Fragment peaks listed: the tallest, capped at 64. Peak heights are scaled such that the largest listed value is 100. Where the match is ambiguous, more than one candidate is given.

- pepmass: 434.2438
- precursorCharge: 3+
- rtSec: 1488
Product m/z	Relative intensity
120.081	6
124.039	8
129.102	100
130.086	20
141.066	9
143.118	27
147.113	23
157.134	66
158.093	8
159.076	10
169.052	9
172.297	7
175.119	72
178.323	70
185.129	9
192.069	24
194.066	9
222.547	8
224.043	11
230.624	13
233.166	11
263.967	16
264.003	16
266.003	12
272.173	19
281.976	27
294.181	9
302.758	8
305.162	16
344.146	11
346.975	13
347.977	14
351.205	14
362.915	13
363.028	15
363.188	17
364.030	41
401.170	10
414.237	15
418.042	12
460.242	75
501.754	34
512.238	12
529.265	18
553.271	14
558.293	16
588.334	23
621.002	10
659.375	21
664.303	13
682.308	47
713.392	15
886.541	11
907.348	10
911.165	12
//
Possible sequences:
- KGLDDLAKPSEK (near certain, 99%)
Modifications: none
Molecular formula: C56H97N15O20
Calculated monoisotopic mass: 1299.7034 Da
Precursor error: +4.7 ppm
Backbone bonds with an ion: 9 of 11
Order not fixed by the main ion series: K1-G2, S10-E11
Labelled peaks: 129.102 -> y1-H2O, 130.086 -> y1-NH3, 147.113 -> y1, 230.624 -> y4^2, 344.146 -> internal LDD, 363.188 -> y3, 401.170 -> internal GLDD, 414.237 -> b4, 460.242 -> y4, 501.754 -> y9^2, 512.238 -> b5-NH3, 529.265 -> b5, 558.293 -> y10^2, 588.334 -> y5, 659.375 -> y6, 713.392 -> b7

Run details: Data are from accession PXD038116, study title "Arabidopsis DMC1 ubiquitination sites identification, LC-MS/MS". The digestion used trypsin. Acquisition was done on Orbitrap Fusion Lumos.